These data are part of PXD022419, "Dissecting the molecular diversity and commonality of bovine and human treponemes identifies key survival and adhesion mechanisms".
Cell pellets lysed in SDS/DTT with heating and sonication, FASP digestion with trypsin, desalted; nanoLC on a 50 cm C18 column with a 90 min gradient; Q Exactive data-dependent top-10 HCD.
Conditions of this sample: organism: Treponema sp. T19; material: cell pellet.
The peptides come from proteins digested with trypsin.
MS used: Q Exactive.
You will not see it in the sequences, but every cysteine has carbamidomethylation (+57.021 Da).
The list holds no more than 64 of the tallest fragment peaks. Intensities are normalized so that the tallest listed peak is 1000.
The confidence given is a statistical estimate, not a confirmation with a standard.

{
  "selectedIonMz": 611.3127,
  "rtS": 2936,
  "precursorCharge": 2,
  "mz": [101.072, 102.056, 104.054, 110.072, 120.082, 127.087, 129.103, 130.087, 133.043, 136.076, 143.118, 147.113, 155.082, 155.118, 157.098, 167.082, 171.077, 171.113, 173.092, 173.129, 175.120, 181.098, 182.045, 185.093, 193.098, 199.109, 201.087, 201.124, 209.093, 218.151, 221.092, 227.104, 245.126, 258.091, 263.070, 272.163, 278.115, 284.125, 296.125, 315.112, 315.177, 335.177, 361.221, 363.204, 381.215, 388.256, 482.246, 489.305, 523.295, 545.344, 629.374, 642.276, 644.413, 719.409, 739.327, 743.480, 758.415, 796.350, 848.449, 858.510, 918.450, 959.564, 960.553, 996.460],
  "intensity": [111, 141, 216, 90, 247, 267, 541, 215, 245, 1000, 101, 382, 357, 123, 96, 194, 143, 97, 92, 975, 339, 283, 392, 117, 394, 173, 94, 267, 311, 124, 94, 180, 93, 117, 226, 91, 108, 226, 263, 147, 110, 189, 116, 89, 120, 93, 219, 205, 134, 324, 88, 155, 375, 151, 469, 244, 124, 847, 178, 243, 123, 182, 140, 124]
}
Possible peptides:
* DM[Oxidation]TDVVAIVSR (0.99)
PTMs: oxidation on M2 | Formula: C50H88N14O19S | Theoretical neutral mass: 1220.6071 Da | Precursor error: +3.1 ppm | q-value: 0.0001 | Protein: Glycine reductase (HMPREF9195_01245, A0AA87NS86) | Location: 251-261 | Measured neutral mass: 1220.611 Da
Marked peaks: 104.05 = Imm-M, 175.12 = y1+, 245.13 = y2-NH3+, 263.07 = b2+, 361.22 = y3+, 545.34 = y5+, 644.41 = y6+, 743.48 = y7+, 858.51 = y8+, 959.56 = y9+
Another precursor seems to contribute: EPSLGPCFGMK, 2+, precursor 611.79. Ions: 147.11 = y1+, 227.10 = b2+, 335.18 = y3+, 482.25 = y4+, 642.28 = y5+, 739.33 = y6+, 796.35 = y7+